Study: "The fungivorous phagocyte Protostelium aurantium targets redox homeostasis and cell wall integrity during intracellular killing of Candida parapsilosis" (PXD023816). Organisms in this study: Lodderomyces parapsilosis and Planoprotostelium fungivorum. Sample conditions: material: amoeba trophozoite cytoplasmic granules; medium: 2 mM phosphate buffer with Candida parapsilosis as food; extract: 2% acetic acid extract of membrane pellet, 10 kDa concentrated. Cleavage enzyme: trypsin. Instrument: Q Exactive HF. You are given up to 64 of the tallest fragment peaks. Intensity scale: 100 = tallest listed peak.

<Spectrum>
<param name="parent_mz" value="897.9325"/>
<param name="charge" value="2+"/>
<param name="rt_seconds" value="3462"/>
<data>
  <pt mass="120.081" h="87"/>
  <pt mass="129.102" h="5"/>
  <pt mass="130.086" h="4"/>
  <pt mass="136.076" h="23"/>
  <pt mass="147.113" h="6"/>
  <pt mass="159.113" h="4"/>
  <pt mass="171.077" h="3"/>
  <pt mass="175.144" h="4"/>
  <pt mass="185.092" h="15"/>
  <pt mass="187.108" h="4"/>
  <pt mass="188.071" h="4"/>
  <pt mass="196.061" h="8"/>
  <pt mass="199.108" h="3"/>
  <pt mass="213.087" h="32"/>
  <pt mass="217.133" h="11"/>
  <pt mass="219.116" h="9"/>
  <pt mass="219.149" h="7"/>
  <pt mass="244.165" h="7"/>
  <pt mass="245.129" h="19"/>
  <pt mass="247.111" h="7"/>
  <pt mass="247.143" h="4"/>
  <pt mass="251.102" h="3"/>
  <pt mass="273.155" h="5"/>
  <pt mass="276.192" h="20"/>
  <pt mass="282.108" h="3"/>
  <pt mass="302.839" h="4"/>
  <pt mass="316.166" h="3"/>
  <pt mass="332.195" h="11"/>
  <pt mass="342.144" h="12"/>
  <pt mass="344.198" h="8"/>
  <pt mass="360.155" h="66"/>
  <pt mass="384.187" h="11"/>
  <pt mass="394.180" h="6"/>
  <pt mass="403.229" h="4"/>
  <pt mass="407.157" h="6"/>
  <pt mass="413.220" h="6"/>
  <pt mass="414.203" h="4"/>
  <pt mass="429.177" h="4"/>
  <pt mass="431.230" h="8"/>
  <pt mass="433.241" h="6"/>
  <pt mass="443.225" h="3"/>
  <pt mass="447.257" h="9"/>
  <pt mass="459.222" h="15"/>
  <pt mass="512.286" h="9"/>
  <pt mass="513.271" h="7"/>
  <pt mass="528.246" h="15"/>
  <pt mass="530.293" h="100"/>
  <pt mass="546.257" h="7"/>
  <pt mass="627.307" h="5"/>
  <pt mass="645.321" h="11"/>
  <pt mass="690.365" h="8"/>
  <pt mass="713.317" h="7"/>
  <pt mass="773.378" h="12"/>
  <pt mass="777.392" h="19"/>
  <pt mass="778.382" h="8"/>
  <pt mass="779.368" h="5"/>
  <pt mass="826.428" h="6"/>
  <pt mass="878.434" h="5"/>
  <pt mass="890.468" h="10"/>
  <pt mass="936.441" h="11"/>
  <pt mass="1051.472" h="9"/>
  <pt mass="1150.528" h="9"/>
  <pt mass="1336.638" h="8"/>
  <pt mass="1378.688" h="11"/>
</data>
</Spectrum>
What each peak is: 147.113 y1+, 332.195 y3+, 433.241 y4+, 530.293 y5+, 773.378 y8+, 936.441 y9+, 1051.472 y10+, 1336.638 y13+, 213.087 b2+, 360.155 b3+, 459.222 b4+, 546.257 b5+, 645.321 b6+, 129.102 y1-H2O+, 130.086 y1-NH3+, 512.286 y5-H2O+, 513.271 y5-NH3+, 342.144 b3-H2O+, 528.246 b5-H2O+, 627.307 b6-H2O+, 185.092 a2+, 431.230 a4+, 159.113 int. VS-CO, 187.108 int. VS, 199.108 int. PT, 217.133 int. PF-CO, 219.149 int. FV-CO, 245.129 int. PF, 247.143 int. FV, 344.198 int. PFV, 384.187 int. PTGQ, 407.157 int. DYGA, 120.081 imm F, 136.076 imm Y
Call: DPFVSVVDYGADPTGQK
Match confidence: very strong, 99%
Competing matches: n/a
Backbone bonds with an ion: 12 of 16 | From protein: Coagulation factor 5/8 type domain-containing protein (PROFUN_04902, A0A2P6NF65) | Protein's organism: Planoprotostelium fungivorum | Measured neutral mass: 1793.850 Da | Order not shown by the fragments: D1-P2, G10-D12, G15-Q16